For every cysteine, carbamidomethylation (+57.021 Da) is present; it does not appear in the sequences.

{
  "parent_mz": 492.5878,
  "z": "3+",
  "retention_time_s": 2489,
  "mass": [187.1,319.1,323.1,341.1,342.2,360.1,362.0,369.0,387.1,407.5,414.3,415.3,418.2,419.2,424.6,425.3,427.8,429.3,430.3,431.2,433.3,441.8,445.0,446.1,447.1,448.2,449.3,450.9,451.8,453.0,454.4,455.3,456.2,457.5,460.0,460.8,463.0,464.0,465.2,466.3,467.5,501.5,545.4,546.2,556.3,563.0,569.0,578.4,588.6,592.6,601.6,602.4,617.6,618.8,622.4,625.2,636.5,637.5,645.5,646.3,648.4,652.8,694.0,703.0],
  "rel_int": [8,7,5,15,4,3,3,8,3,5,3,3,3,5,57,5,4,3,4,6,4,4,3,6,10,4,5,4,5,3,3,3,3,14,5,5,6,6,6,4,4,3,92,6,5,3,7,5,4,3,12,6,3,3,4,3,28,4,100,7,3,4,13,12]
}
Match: ADSISLAVYSANHK
Probability correct: 0.99
Modified residues: none; Intensity explained: 46%; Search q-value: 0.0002; From protein: C2 domain-containing protein (TCDM_02909, V5BUV0); Residues: 364-377; Organism: Trypanosoma cruzi; Observed mass: 1474.742 Da
Ions assigned:
187.1	b2+
387.1	b4+
545.4	y10++
556.3	y5+
601.6	y11++
636.5	y12-H2O++
645.5	y12++
694.0	y13-H2O++
703.0	y13++

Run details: The sample is from Trypanosoma cruzi Dm28c. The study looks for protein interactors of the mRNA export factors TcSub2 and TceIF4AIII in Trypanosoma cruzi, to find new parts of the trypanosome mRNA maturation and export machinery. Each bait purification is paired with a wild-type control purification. The sample: strain: Dm28c; genotype: wild type. The protease used was trypsin. Instrument for these spectra: LTQ Orbitrap XL ETD. MS2 resolution: low (0.5 m/z tolerance).